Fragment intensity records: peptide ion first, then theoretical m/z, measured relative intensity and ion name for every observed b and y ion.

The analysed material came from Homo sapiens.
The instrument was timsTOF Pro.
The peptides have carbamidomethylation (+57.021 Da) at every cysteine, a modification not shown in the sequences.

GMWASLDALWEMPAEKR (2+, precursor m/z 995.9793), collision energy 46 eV
303.214 11 y2+
375.149 100 b3+
432.257 49 y3+
446.186 24 b4+
503.294 42 y4+
533.218 46 b5+
600.346 69 y5+
646.302 41 b6+
731.387 47 y6+
761.329 14 b7+
832.366 25 b8+
860.429 11 y7+
945.450 78 b9+
1046.509 41 y8+
1159.593 57 y9+
1230.630 12 y10+
1260.572 52 b11+
1345.657 11 y11+
1458.741 11 y12+

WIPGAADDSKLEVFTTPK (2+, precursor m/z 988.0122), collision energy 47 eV
300.171 100 b2+
345.213 12 y3+
397.223 10 b3+
525.282 35 b5+
593.329 38 y5+
596.319 29 b6+
692.398 23 y6+
821.440 20 y7+
826.373 77 b8+
913.405 57 b9+
934.524 31 y8+
1149.651 9 y10+

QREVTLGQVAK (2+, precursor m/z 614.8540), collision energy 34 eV
285.167 42 b2+
317.218 53 y3+
502.298 65 y5+
513.278 56 b4+
614.326 38 b5+
615.382 11 y6+
716.430 42 y7+
727.410 87 b6+
784.431 100 b7+
815.499 24 y8+
912.490 91 b8+
1011.558 39 b9+
1082.595 51 b10+

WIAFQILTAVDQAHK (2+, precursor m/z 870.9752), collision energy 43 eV
284.172 37 y2+
300.171 32 b2+
355.209 29 y3+
371.208 100 b3+
483.267 29 y4+
518.276 34 b4+
598.294 52 y5+
646.335 38 b5+
697.363 30 y6+
759.419 50 b6+
768.400 39 y7+
869.448 58 y8+
872.503 25 b7+
973.551 18 b8+
982.532 31 y9+
1044.588 9 b9+
1095.616 18 y10+
1143.656 63 b10+
1223.674 9 y11+
1370.743 32 y12+
1441.780 21 y13+

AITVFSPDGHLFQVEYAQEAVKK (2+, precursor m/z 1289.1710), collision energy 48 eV
275.208 16 y2+
385.245 100 b4+
445.313 54 y4+
532.313 95 b5+
619.345 38 b6+
702.414 62 y6+
773.452 18 y7+
936.515 44 y8+
1025.505 44 b10+

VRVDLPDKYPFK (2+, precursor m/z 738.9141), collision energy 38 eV
256.177 45 b2+
294.181 54 y2+
355.245 32 b3+
391.234 100 y3+
470.272 73 b4+
554.297 53 y4+
583.356 44 b5+
682.392 22 y5+
795.436 20 b7+
797.419 38 y6+
894.472 23 y7+
923.531 58 b8+
1007.556 35 y8+
1086.594 64 b9+
1221.651 45 y10+

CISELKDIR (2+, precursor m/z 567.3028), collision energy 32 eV
274.122 23 b2+
288.203 100 y2+
361.154 25 b3+
403.230 34 y3+
490.197 54 b4+
531.325 17 y4+
603.281 12 b5+
644.409 41 y5+
773.452 40 y6+
846.403 32 b7+
860.484 69 y7+
973.568 10 y8+

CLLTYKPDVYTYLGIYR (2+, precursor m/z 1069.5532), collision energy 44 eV
387.206 100 b3+
488.254 27 b4+
508.288 22 y4+
621.372 29 y5+
651.317 13 b5+
779.412 22 b6+
1090.560 42 b9+
1487.789 23 y12+

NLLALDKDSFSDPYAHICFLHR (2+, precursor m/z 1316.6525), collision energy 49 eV
341.218 45 b3+
412.255 45 b4+
640.366 31 b6+
883.488 15 b8+
1319.648 100 b12+

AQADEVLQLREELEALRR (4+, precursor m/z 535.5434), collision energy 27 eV
258.174 76 y4++
271.140 91 b3+
379.238 70 y6++
443.759 59 y7++
515.341 57 y4+
627.328 100 b11++
644.384 41 y5+
763.444 56 y12++
812.978 57 y13++

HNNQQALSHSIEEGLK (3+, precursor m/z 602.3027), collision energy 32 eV
252.109 39 b2+
260.197 41 y2+
317.218 50 y3+
347.157 53 b6++
366.152 16 b3+
446.261 17 y4+
447.215 43 b8++
456.743 81 y8++
494.211 26 b4+
500.259 29 y9++
559.260 47 b10++
575.304 27 y5+
592.320 16 y11++
622.269 38 b5+
680.324 44 b12++
688.388 34 y6+
693.306 100 b6+
744.845 7 b13++
775.420 19 y7+
806.390 30 b7+
829.898 46 b15++
834.421 18 y15++
893.422 30 b8+
912.479 28 y8+
999.511 28 y9+
1030.481 44 b9+

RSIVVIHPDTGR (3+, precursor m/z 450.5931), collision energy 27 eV
273.138 25 y5++
333.188 41 y3+
341.667 14 y6++
357.224 22 b3+
403.256 31 b7++
448.215 35 y4+
451.782 11 b8++
456.293 39 b4+
497.277 4 y9++
509.296 3 b9++
545.268 100 y5+
555.361 65 b5+
559.819 15 b10++
597.336 12 y11++
668.445 45 b6+
682.327 28 y6+
795.411 3 y7+
805.504 19 b7+
894.479 16 y8+

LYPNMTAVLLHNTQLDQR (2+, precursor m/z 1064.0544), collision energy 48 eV
277.155 62 b2+
303.178 67 y2+
418.204 32 y3+
488.250 100 b4+
531.289 85 y4+
619.291 16 b5+
659.347 32 y5+
720.339 59 b6+
760.395 48 y6+
791.376 14 b7+
874.438 62 y7+
890.444 88 b8+
1003.528 48 b9+
1011.497 66 y8+
1116.612 29 b10+
1124.581 58 y9+
1237.665 74 y10+
1253.671 14 b11+
1336.733 14 y11+